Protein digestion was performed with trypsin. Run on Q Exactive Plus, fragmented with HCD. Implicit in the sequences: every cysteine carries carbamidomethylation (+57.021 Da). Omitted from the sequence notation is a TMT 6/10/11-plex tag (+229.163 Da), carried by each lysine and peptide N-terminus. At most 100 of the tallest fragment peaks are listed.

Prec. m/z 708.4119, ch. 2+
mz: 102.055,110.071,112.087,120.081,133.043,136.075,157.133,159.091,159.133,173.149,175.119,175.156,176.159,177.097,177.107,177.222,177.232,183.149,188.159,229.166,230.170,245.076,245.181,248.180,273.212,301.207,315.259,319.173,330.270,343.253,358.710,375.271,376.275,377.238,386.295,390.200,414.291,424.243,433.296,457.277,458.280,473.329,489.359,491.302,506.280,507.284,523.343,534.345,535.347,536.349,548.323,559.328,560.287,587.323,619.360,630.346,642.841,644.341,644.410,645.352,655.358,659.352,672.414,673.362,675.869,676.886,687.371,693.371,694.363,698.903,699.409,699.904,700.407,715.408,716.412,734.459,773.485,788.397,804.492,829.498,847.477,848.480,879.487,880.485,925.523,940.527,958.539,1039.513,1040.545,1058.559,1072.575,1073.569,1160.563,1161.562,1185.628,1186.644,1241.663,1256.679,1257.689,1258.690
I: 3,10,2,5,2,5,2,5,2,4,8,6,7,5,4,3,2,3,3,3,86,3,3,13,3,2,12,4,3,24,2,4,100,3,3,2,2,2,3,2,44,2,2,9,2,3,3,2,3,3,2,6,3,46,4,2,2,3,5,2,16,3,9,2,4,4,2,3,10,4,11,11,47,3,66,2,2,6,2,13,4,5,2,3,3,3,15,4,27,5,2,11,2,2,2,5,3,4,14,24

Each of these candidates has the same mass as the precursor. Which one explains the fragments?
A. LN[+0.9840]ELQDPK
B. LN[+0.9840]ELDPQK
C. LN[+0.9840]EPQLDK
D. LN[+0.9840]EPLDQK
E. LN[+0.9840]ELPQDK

Answer E: LN[+0.9840]ELPQDK.

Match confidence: 99%
Identified fragments:
102.055,E immonium
230.170,tag ion
245.076,int(N[+0.9840]E)
315.259,a1
343.253,b1
358.710,y4++
376.275,y1
458.280,b2
491.302,y2
559.328,a3
587.323,b3
619.360,y3
672.414,a4
699.409,precursor-H2O++
699.904,precursor-H2O++ M+1
700.407,b4
716.412,y4
829.498,y5
925.523,b6
940.527,y6-H2O
958.539,y6
1040.545,b7
1073.569,y7